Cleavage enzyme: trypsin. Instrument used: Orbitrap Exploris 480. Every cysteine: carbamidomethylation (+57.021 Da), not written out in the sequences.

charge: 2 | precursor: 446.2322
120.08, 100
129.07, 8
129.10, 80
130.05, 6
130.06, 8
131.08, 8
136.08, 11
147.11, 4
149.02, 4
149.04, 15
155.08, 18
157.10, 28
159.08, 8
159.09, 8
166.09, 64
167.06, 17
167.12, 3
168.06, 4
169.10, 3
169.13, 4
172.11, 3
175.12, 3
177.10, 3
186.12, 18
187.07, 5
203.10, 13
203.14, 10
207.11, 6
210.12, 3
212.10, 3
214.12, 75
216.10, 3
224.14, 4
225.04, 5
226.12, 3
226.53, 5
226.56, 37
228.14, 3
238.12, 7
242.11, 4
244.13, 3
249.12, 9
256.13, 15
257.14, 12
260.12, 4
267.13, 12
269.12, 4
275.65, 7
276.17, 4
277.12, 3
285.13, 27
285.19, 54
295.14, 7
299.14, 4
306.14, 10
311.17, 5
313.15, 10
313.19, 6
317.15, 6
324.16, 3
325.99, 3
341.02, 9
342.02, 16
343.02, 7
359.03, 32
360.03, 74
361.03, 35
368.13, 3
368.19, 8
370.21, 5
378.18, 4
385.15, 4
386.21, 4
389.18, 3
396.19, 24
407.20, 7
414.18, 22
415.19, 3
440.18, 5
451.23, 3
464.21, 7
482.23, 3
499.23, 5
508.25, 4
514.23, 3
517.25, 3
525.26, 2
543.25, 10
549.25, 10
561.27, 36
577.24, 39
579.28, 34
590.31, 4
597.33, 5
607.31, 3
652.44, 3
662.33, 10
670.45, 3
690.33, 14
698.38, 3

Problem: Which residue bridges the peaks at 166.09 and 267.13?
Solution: The gap is 101.04, which matches threonine (T), residue mass 101.05.

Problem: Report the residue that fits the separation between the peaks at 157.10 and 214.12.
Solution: Difference 57.02, in line with glycine (G) (residue mass 57.02).

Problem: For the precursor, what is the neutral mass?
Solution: 890.450 Da, obtained as 2 × (m/z − 1.00728).

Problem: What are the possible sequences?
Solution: VGGVPGTGTF [high]

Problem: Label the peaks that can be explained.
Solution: {"166.09": "y1", "267.13": "y2", "324.16": "y3", "482.23": "y5", "579.28": "y6", "157.10": "b2", "214.12": "b3", "313.19": "b4", "249.12": "y2-18", "306.14": "y3-18", "407.20": "y4-18", "464.21": "y5-18", "561.27": "y6-18", "129.10": "a2", "186.12": "a3", "285.19": "a4", "216.10": "int(GTG)", "238.12": "int(PGT-18)", "242.11": "int(TGT-18)", "256.13": "int(PGT)", "260.12": "int(TGT)", "311.17": "int(GGVP)", "313.15": "int(PGTG)", "317.15": "int(GTGT)", "120.08": "imm F"}

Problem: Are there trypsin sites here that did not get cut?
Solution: Missed sites: 0.